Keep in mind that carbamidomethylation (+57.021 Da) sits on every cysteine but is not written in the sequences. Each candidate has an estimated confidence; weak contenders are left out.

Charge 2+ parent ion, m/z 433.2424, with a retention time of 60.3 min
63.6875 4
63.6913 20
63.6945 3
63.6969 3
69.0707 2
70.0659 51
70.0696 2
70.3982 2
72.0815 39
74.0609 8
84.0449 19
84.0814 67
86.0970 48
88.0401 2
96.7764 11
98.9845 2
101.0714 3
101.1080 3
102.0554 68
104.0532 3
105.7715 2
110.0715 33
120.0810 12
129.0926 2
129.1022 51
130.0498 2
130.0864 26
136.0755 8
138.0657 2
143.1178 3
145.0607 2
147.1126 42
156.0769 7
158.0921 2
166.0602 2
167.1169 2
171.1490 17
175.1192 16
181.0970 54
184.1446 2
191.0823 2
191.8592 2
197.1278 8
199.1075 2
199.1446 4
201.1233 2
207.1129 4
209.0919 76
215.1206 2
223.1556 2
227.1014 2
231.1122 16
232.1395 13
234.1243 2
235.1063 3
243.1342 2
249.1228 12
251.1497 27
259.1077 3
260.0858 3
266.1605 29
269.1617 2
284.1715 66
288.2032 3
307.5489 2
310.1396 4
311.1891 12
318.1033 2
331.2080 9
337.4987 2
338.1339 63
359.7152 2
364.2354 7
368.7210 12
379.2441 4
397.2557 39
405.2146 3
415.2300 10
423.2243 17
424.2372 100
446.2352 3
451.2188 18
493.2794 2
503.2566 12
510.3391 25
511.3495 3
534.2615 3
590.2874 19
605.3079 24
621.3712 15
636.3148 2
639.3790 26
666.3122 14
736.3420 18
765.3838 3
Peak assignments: [(147.1126, "y1"), (284.1715, "y2"), (397.2557, "y3"), (510.3391, "y4"), (639.3790, "y5"), (368.7210, "y6 2+"), (227.1014, "b2"), (129.1022, "y1-H2O"), (130.0864, "y1-NH3"), (266.1605, "y2-H2O"), (379.2441, "y3-H2O"), (621.3712, "y5-H2O"), (311.1891, "y5-H2O 2+"), (359.7152, "y6-H2O 2+"), (209.0919, "b2-H2O"), (338.1339, "b3-H2O"), (451.2188, "b4-H2O"), (102.0554, "a1"), (199.1075, "a2"), (424.2372, "prec-H2O 2+"), (223.1556, "LH-CO internal"), (243.1342, "EL internal"), (251.1497, "LH internal"), (364.2354, "LLH internal"), (493.2794, "ELLH internal"), (70.0659, "P immonium"), (84.0449, "E-H2O immonium"), (84.0814, "K-NH3 immonium"), (86.0970, "L/I immonium"), (101.1080, "K immonium"), (110.0715, "H immonium")]
Candidates, best first:
1) EPELLHK (confidence 99%)
Modifications: none
Error: -0.3 ppm
Explained intensity: 66%
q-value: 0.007
Observed mass: 864.470 Da

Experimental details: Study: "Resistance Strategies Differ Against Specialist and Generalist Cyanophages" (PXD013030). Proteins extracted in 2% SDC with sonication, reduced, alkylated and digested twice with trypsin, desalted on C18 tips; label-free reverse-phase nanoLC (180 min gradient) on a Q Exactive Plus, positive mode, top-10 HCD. Sample details: organism: Synechococcus; treatment: cyanophage infection. Proteins were proteolysed with trypsin. How were the ions fragmented? By HCD.